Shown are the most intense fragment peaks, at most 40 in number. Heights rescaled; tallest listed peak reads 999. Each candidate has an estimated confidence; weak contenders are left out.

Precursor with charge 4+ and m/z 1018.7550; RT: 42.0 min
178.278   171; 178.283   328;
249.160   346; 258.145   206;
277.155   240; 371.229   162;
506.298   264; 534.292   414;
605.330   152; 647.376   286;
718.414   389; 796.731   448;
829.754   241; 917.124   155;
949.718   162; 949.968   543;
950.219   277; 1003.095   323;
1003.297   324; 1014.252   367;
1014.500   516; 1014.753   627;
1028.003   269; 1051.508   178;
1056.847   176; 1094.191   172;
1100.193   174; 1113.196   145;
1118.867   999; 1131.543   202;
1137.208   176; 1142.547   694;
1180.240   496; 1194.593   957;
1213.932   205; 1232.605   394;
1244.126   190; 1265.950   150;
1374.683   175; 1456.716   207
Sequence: LYTGVLAGEQEYNFVPHVTVGQNLSDDEHSDVLGQLK (prob. 90%)
Mods: none; Monoisotopic mass: 4070.9862 Da; Share of listed intensity explained: 76%; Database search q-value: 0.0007; Species: Bacillus subtilis; Neutral mass: 4070.991 Da
Interpreted peaks:
249.160 a2
258.145 int. TGV
277.155 b2
371.229 y3-NH3
506.298 a5
534.292 b5
647.376 b6
718.414 b7
796.731 y22^3
829.754 y23^3
949.718 y35^4
949.968 y35^4 iso1
950.219 y35^4 iso2
1014.252 precursor-H2O^4
1014.500 precursor-NH3^4
1014.753 precursor-NH3^4 iso1
1028.003 y19^2
1051.508 b19-NH3^2
1056.847 y28^3
1118.867 y30^3
1142.547 y31^3
1180.240 y32^3
1194.593 y22^2
1244.126 y23^2
1265.950 y35^3
1374.683 y25^2

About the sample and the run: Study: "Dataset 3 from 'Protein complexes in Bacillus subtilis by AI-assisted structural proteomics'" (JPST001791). The sample derives from Bacillus subtilis subsp. subtilis str. 168. Recorded for this sample: strain: 168; material: cells, soluble proteome; treatment: in-cell crosslinking with DSSO; extract: crosslinked peptides enriched by cation exchange and size exclusion chromatography. The sample was digested using trypsin. MS instrument: Orbitrap Fusion Lumos.